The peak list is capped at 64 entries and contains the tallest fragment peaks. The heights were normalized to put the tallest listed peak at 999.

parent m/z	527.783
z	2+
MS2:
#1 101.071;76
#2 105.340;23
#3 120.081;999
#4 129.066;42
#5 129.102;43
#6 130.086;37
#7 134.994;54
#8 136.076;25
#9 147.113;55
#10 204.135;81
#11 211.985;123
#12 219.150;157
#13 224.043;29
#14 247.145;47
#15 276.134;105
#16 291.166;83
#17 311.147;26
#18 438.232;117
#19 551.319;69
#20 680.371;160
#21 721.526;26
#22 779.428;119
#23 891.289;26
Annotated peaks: a2 = 101.071; F immonium = 120.081; b2 = 129.066; y1-18 = 129.102; y1-17 = 130.086; y1 = 147.113; y2 = 204.135; int. FV-28 = 219.150; int. FV = 247.145; b3 = 276.134; y3 = 291.166; y4 = 438.232; y5 = 551.319; y6 = 680.371; y7 = 779.428
Best match: GAFVEIFSGK
ID confidence: very high, 99%
Protein: Polyribonucleotide nucleotidyltransferase (pnp, P50849)
Position in protein: 637-646
Protein's organism: Bacillus subtilis
Precursor neutral mass: 1053.551 Da
Peptide ends: one end was not made by the enzyme

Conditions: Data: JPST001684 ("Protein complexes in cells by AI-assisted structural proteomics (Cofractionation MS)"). The sample material stems from Bacillus subtilis subsp. subtilis str. 168. Experimental condition: strain: 168. Digestion enzyme: trypsin. Instrument = Q Exactive.